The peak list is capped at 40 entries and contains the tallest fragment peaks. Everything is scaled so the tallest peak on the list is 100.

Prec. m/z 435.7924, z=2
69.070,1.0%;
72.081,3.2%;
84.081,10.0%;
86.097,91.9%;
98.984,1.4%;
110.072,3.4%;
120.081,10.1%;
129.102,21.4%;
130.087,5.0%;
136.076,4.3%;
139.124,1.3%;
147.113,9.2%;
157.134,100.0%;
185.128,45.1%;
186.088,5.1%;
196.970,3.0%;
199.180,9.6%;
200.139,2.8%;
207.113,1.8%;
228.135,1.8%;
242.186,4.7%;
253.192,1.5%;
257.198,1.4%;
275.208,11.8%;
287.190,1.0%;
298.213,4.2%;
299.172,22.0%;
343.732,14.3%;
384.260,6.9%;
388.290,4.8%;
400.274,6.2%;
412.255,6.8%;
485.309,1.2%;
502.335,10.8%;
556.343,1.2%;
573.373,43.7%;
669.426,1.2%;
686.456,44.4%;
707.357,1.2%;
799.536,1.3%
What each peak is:
157.134	a2
86.097	immonium L/I
185.128	b2
686.456	y6
573.373	y5
299.172	internal IAN
129.102	y1-H2O
343.732	y6^2
275.208	y2
502.335	y4
84.081	immonium K-NH3
147.113	y1
412.255	internal LIAN
400.274	y7^2
186.088	internal AN
130.087	y1-NH3
388.290	y3
242.186	internal IK
298.213	b3
200.139	internal NI-CO
228.135	internal NI
257.198	y2-H2O
799.536	y7
485.309	y4-NH3
556.343	y5-NH3
669.426	y6-NH3
287.190	y5^2
Top hit: ALIANIKK, probability 99%
Modifications: none
Share of listed intensity explained: 91%
Residues whose order the peaks leave open: none

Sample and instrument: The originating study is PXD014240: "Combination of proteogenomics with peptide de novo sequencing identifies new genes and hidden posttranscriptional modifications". Sample source (organism): Sordaria macrospora. Recorded for this sample: strain: R19027 (wild type); genotype: wild type; genome: PRJNA391581; material: mycelium; time: 7 days; medium: BMM liquid medium; method: trypsin digestion, pH 8. Enzymatic digestion was performed using trypsin.